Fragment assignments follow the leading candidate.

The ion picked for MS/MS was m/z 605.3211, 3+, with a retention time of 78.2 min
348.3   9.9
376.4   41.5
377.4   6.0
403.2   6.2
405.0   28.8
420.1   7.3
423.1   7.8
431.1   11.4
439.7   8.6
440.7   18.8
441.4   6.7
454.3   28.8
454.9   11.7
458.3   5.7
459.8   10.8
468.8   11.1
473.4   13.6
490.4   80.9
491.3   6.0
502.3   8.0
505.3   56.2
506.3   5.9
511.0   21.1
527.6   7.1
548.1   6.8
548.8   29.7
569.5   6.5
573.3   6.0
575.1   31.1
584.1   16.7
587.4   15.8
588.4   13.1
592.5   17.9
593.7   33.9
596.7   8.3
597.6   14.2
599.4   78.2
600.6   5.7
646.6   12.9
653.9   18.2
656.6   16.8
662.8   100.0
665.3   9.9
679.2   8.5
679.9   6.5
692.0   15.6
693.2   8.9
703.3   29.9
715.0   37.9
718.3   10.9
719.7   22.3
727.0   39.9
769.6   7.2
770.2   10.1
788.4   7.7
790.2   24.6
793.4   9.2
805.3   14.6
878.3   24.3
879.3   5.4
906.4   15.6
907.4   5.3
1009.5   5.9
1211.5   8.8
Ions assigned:
m/z 376.4: y1
m/z 403.2: y5^2+
m/z 439.7: b7^2+
m/z 468.8: y6^2+
m/z 473.4: y2-NH3
m/z 490.4: y2
m/z 491.3: y2 13C
m/z 505.3: b8^2+
m/z 548.8: b9^2+
m/z 592.5: b4
m/z 597.6: b10-H2O^2+
m/z 599.4: precursor-H2O^3+
m/z 653.9: b11-H2O^2+
m/z 662.8: b11^2+
m/z 718.3: y4
m/z 719.7: y12^2+ or b12^2+
m/z 788.4: y5-NH3
m/z 805.3: y5
m/z 878.3: b7
m/z 879.3: b7 13C
m/z 1009.5: b8
m/z 1211.5: b10
Peptide candidates: {"[TMT6plex]-FSGATGQMSDLNK[TMT6plex]": "confident"}
Molecular formula: C72[13C]8H130N18[15N]2O25S
Calculated monoisotopic mass: 1812.9446 Da
Share of listed intensity explained: 49%
Bonds covered: 7 of 12
Protein: Phosphatidylinositol 4-kinase alpha (Pi4ka, E9Q3L2)
Position in protein: 1162-1174
Protein's organism: Mus musculus
Measured neutral mass: 1812.941 Da

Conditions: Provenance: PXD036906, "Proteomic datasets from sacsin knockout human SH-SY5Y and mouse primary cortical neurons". Sample source (organism): Mus musculus. The protease used was trypsin. Method used for fragmentation: CID. Fragments were measured at unit resolution, so match them within 0.5 m/z.